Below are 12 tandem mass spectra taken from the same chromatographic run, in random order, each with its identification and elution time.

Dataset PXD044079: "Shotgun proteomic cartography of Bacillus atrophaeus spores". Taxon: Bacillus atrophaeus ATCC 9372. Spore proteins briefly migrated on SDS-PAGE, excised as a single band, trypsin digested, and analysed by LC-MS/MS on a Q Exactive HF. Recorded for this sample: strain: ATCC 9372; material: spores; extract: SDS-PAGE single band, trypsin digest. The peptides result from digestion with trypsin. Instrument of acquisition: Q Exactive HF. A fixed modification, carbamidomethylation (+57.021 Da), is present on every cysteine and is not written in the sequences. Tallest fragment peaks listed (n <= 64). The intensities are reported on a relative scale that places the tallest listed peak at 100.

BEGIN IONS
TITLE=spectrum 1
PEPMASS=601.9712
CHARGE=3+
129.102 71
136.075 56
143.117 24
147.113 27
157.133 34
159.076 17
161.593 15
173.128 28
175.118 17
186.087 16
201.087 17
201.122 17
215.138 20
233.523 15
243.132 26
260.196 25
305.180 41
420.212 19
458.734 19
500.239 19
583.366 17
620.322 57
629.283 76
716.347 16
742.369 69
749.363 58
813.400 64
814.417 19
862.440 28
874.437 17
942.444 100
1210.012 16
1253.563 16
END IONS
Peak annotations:
129.102: y1-H2O
147.113: y1
159.076: TG internal
173.128: SL-CO internal
201.087: AE internal
201.122: SL internal
215.138: EL-CO internal
243.132: EL internal
305.180: y3
420.212: y4
500.239: b4
620.322: y6
629.283: b5
742.369: b6
749.363: y7
813.400: b7
862.440: y8
942.444: b8
Sequence: RDLDELAELESLDTGK [high, 99%]
Eluted at 102.3 min

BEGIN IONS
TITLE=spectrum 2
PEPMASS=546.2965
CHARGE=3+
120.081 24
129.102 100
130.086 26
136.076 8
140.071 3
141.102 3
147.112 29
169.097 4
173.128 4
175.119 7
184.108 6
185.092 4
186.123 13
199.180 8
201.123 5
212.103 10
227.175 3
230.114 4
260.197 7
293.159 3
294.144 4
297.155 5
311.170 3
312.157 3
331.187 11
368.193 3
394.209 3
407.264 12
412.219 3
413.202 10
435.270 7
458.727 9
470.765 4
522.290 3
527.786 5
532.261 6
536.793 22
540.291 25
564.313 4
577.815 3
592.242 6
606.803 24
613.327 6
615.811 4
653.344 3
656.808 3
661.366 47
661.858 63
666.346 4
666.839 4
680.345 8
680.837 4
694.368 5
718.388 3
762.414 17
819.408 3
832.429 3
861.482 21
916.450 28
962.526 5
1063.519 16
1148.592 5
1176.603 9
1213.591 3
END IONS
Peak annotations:
120.081: Imm-F
129.102: y1-H2O
130.086: y1-NH3
136.076: Imm-Y
147.112: y1
260.197: y2
297.155: b3-H2O
394.209: b4-H2O
407.264: y3
412.219: b4
470.765: y7++
522.290: y4
540.291: prec-H2O+++
564.313: b6-H2O
577.815: y9++
606.803: b11-H2O++
613.327: y10++
615.811: b11++
653.344: y11-NH3++
661.858: y11++
1213.591: b11-NH3
Sequence: EGKPAVDRYVDFLK [high, 99%]
Eluted at 75.8 min

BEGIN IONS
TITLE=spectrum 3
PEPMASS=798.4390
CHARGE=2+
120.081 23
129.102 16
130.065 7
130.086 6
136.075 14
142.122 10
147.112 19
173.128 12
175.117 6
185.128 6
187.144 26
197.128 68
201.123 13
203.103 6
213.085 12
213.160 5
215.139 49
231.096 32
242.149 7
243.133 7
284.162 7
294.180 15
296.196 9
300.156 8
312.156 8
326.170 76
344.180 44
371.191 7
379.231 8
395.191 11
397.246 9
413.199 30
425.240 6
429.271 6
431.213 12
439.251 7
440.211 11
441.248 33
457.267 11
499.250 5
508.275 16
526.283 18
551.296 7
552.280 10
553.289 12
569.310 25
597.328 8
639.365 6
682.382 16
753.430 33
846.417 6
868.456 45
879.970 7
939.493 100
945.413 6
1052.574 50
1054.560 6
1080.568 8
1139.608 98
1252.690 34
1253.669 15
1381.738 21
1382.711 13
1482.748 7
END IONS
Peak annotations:
120.081: Imm-F
129.102: y1-H2O
130.086: y1-NH3
147.112: y1
173.128: LS-CO internal
185.128: IA internal
187.144: a2
197.128: b2-H2O
201.123: LS internal
203.103: TE-CO internal
213.085: TE-H2O internal
215.139: b2
231.096: TE internal
242.149: LQ internal
243.133: EL internal
294.180: y2
300.156: IAD internal
326.170: b3-H2O
344.180: b3
371.191: IADA internal
429.271: a4
431.213: TELS internal
439.251: b4-H2O
441.248: y3
457.267: b4
526.283: b5-H2O
551.296: y4-H2O
552.280: y4-NH3
569.310: y4
639.365: b6-H2O
753.430: y6
868.456: y7
939.493: y8
1052.574: y9
1139.608: y10
1252.690: y11
1381.738: y12
Sequence: ITELSIADALQFFK [high, 99%]
Eluted at 121.4 min

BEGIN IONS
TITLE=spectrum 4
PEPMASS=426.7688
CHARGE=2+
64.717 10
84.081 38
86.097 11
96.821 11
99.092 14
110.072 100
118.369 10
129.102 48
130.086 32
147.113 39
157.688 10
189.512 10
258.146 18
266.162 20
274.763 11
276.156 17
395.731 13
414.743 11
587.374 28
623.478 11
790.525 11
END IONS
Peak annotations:
84.081: Imm-K-NH3
86.097: Imm-L/I
110.072: Imm-H
129.102: y1-H2O
130.086: y1-NH3
147.113: y1
258.146: y2-H2O
266.162: b2
276.156: y2
587.374: y5
Sequence: HKVVIEK [high, 98%]
Eluted at 10.6 min

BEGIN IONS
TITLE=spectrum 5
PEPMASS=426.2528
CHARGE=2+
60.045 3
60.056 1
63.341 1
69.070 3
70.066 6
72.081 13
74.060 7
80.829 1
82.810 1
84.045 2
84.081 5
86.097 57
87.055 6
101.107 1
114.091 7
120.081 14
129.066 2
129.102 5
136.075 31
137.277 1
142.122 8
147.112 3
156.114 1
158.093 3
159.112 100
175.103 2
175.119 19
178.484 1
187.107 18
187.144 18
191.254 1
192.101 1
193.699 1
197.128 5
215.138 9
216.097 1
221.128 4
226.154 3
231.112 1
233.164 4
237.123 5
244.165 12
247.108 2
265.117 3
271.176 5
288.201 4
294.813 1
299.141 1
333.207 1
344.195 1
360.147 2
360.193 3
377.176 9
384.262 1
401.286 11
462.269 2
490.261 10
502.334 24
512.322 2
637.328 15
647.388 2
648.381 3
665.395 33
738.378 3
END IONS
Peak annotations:
60.045: a1
72.081: Imm-V
74.060: Imm-T
86.097: Imm-L/I
136.075: Imm-Y
158.093: y1-NH3
159.112: a2
175.119: y1
187.107: b2
187.144: TI-CO internal
197.128: TI-H2O internal
215.138: TI internal
237.123: YT-CO internal
247.108: YT-H2O internal
265.117: YT internal
271.176: y2-NH3
288.201: y2
384.262: y3-NH3
401.286: y3
502.334: y4
647.388: y5-H2O
665.395: y5
Sequence: SVYTILR [high, 99%]
Eluted at 67.7 min

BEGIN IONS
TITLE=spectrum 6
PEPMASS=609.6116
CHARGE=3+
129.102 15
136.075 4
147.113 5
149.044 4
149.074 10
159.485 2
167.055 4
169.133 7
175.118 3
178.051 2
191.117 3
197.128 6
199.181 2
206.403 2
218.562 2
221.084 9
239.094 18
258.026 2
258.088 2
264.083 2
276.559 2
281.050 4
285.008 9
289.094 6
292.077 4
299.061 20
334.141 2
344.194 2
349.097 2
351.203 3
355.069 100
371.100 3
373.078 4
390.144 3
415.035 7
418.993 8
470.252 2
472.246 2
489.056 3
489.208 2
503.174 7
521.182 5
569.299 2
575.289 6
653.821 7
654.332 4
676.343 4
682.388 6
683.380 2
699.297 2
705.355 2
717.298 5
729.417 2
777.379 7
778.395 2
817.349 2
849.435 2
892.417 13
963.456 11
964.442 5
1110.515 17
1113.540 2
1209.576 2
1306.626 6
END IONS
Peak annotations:
129.102: y1-H2O
147.113: y1
264.083: a2
289.094: CGA internal
292.077: b2
334.141: FAD internal
344.194: PVF internal
349.097: b3
351.203: y3
390.144: CGAT internal
470.252: y4-H2O
503.174: b5-H2O
521.182: b5
575.289: y5
653.821: y12++
676.343: y6
699.297: b7-H2O
717.298: b7
777.379: y7
892.417: y8
963.456: y9
1110.515: y10
1209.576: y11
1306.626: y12
Sequence: MCGATPVFADTTSHGFK [high, 99%]
Eluted at 68.7 min

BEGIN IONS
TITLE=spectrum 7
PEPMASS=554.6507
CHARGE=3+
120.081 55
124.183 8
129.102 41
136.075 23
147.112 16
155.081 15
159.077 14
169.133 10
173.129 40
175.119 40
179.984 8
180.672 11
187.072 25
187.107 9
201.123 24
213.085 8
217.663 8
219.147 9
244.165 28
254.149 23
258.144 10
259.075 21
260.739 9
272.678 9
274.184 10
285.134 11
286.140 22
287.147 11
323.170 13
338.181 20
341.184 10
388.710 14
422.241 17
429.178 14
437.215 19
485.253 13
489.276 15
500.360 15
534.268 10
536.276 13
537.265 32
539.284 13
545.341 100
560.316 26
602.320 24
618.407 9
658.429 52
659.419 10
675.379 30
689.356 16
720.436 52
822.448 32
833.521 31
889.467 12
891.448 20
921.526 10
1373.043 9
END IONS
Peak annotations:
120.081: Imm-F
136.075: Imm-Y
173.129: a2
175.119: y1
201.123: b2
274.184: y2
338.181: b3
388.710: b6++
437.215: b7-H2O++
485.253: b4
545.341: y5
658.429: y6
891.448: b7
Sequence: SLHFYKDILGLTVR [high, 99%]
Further peaks fit a co-eluting peptide: DAVFFANVPK, 2+, precursor 554.30. Ions: y1 147.112, b2 187.072, y2 244.165, b3 286.140, y6 675.379, y7 822.448, y8 921.526
Eluted at 95.9 min

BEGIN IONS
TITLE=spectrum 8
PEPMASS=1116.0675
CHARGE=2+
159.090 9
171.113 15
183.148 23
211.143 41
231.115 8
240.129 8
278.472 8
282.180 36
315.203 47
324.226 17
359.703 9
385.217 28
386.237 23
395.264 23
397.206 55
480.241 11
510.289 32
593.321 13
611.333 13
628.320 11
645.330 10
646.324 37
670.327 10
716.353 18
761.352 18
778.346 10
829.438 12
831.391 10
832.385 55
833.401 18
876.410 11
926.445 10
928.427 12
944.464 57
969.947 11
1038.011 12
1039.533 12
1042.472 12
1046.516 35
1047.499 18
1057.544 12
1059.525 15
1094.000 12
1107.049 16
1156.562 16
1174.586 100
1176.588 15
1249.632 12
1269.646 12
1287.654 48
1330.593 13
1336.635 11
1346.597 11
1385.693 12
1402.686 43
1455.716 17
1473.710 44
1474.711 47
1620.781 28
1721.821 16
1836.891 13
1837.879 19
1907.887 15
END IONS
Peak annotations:
171.113: IG internal
183.148: a2
211.143: b2
282.180: PLA internal
324.226: b3
385.217: y3
395.264: b4
397.206: PLAD internal
510.289: b5
593.321: b6-H2O
611.333: b6
628.320: y5-H2O
646.324: y5
761.352: y6
829.438: b8
832.385: y7
926.445: b9-H2O
928.427: y8-NH3
944.464: b9
1039.533: b10-H2O
1046.516: y9
1057.544: b10
1059.525: y20++
1107.049: prec-H2O++
1156.562: y11-H2O
1174.586: y11
1269.646: y12-H2O
1287.654: y12
1402.686: y13
1455.716: y14-H2O
1473.710: y14
1474.711: y14 M+1
1620.781: y15
1721.821: y16
1836.891: y17
1837.879: y17 M+1
1907.887: y18
Sequence: LPLADTFADIGATIADNFHTK [high, 99%]
Eluted at 119.4 min

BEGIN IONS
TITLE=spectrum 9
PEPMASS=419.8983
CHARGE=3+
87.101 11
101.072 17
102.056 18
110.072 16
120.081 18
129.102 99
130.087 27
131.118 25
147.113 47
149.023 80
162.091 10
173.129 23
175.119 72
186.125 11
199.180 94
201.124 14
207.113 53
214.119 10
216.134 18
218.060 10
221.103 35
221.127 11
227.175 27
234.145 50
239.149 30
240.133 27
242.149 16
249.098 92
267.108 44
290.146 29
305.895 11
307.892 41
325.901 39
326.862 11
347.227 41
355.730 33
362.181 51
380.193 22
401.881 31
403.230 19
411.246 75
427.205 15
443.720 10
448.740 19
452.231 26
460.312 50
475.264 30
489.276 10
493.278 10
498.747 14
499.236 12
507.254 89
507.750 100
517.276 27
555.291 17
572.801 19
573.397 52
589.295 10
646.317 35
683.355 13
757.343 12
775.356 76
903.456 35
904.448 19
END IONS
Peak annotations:
101.072: Imm-Q
102.056: Imm-E
175.119: y1
199.180: a2
227.175: b2
290.146: y2
403.230: y3
443.720: y7-NH3++
452.231: y7++
507.254: y8-H2O++
507.750: y8-NH3++
517.276: y4
572.801: y9++
646.317: y5
757.343: y6-H2O
775.356: y6
903.456: y7
Sequence: LLQKEENLDR [high, 99%]
Further peaks fit a co-eluting peptide: EHILLSK, 2+, precursor 420.25. Ions: y1 147.113, y2 234.145, b2 267.108, y3 347.227, b3 380.193, y4 460.312, b4 493.278, y5 573.397
Eluted at 31.1 min

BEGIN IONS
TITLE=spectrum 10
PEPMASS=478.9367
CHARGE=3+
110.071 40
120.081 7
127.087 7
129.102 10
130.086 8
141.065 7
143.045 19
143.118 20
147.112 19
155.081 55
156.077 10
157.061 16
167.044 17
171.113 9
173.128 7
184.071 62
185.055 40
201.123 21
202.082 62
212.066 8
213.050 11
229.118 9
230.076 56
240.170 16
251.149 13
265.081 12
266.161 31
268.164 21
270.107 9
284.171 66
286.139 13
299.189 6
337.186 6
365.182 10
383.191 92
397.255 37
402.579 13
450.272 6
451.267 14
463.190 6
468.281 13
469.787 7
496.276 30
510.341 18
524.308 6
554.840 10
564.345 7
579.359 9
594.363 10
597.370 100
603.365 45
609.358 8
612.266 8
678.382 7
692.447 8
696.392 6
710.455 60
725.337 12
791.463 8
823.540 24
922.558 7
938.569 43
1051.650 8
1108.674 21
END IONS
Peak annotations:
110.071: Imm-H
127.087: PG-CO internal
129.102: y1-H2O
130.086: y1-NH3
143.118: GI-CO internal
147.112: y1
155.081: PG internal
171.113: GI internal
173.128: LS-CO internal
201.123: LS internal
202.082: a2
212.066: b2-H2O
213.050: b2-NH3
229.118: ID internal
230.076: b2
251.149: IH internal
266.161: y2-H2O
268.164: PGI internal
270.107: DPG internal
284.171: y2
286.139: GID internal
299.189: y5++
383.191: DPGI internal
397.255: y3
402.579: y11+++
451.267: SIIH internal
469.787: y8++
496.276: PGIDI internal
510.341: y4
554.840: y10++
579.359: y5-H2O
594.363: y11-H2O++
597.370: y5
603.365: y11++
609.358: PGIDIL internal
612.266: b6
692.447: y6-H2O
710.455: y6
823.540: y7
938.569: y8
1051.650: y9
1108.674: y10
Sequence: NDPGIDILSIIHK [high, 99%]
Eluted at 109.0 min

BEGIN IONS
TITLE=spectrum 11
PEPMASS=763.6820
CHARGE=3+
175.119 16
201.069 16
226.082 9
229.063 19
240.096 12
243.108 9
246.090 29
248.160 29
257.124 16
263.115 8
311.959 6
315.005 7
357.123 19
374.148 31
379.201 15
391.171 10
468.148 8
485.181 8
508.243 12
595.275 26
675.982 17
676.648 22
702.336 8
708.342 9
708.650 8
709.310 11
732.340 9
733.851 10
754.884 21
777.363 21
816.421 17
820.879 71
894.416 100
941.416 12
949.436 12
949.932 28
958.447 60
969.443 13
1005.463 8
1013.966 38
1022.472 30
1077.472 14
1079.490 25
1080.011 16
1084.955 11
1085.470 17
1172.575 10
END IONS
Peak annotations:
229.063: b2-NH3
243.108: NQ internal
246.090: b2
248.160: y2
257.124: QQ internal
357.123: b3-NH3
374.148: b3
379.201: y3
485.181: b4-NH3
508.243: y4
595.275: y5
733.851: y12++
777.363: y13++
820.879: y14++
894.416: y15++
949.436: y16-H2O++
949.932: y16-NH3++
958.447: y16++
1013.966: y17-NH3++
1022.472: y17++
1079.490: y18++
Sequence: MNQQFSSLERDNMLSEMTK [high, 99%]
Eluted at 92.6 min

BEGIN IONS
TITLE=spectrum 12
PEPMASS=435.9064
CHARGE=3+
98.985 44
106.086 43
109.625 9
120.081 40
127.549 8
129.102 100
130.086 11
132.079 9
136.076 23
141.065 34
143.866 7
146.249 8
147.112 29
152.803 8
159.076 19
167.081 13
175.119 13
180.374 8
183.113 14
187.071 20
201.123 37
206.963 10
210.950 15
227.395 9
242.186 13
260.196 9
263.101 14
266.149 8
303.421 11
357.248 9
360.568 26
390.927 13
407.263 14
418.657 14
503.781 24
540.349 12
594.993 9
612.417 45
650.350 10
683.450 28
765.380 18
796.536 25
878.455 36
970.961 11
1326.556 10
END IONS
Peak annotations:
120.081: Imm-F
129.102: y1-H2O
130.086: y1-NH3
147.112: y1
159.076: a2
187.071: b2
242.186: y2-H2O
260.196: y2
407.263: y3
503.781: y9++
650.350: y6
765.380: y7
878.455: y8
Sequence: ADIKLDAGDFLK [high, 99%]
Eluted at 91.3 min